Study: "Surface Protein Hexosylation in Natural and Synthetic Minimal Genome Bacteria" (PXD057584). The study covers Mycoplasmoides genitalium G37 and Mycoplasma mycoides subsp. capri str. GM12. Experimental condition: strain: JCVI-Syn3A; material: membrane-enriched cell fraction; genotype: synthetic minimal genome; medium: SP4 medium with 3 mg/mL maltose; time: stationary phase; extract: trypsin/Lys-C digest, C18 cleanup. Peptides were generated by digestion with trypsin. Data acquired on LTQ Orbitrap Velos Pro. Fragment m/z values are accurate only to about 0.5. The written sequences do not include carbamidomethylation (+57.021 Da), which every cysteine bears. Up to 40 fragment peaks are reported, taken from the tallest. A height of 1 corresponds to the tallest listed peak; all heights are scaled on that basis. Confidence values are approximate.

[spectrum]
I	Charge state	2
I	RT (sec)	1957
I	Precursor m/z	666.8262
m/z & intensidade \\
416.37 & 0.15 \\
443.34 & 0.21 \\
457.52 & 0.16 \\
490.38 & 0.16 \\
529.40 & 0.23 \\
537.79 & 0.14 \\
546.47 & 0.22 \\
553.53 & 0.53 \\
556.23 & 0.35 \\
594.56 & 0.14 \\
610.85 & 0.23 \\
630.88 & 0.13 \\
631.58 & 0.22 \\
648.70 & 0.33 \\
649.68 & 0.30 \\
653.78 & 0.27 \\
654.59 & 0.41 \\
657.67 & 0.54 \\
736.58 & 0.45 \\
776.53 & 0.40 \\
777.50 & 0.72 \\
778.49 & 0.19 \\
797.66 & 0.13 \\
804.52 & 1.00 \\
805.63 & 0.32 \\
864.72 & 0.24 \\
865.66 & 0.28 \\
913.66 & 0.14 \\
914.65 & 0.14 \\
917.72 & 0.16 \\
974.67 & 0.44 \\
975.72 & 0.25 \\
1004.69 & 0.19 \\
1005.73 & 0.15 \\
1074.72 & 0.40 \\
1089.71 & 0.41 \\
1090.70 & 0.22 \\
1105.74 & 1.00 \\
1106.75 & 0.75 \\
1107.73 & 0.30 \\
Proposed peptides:
* INMGIGDATTDPK: 55%
Neutral mass: 1331.638 Da
Fragment assignments: y8 (804.52) | y9 (917.72) | y10 (974.67) | y11 (1105.74) | y11^2+ (553.53) | b4 (416.37) | b5 (529.40) | b11 (1089.71) | y4-NH3 (443.34) | prec-H2O^2+ (657.67) | y8 isotope (805.63) | y10 isotope (975.72) | b11 isotope (1090.70) | y11 isotope (1106.75)